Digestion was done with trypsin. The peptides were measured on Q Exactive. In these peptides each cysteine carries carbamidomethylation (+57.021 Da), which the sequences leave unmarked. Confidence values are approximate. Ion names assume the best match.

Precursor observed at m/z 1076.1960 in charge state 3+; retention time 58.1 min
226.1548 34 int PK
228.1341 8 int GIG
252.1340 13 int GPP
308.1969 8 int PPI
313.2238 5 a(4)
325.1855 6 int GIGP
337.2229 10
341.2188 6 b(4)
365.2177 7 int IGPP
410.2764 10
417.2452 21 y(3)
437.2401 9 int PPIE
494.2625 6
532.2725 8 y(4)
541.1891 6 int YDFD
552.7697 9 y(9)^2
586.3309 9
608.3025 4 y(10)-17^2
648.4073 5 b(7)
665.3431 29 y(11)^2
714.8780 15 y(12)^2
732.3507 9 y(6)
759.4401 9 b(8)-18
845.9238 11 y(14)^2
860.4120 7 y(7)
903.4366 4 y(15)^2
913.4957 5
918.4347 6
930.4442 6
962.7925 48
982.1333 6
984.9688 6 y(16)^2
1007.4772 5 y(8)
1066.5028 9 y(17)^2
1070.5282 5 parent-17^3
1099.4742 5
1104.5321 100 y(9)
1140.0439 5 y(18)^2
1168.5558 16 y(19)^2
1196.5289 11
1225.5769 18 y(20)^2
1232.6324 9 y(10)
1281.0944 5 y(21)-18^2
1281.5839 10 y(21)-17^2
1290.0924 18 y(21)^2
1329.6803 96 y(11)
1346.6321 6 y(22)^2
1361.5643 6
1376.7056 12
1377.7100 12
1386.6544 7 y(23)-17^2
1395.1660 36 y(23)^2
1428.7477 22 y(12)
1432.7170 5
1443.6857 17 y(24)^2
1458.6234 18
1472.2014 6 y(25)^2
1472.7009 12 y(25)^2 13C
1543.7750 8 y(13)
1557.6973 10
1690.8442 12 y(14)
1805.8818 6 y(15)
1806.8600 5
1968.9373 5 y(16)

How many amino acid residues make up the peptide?
28 residues long.

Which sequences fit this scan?
- LGIGPPIENGFYYDFDVPKPFQAEDLER (prob. 99%)

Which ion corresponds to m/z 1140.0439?
The signal at m/z 1140.0439 is annotated y(18)^2: the last 18 residues (FYYDFDVPKPFQAEDLER), charge 2+.

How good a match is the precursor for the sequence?
Computed m/z 1076.1959, giving +0.1 ppm error.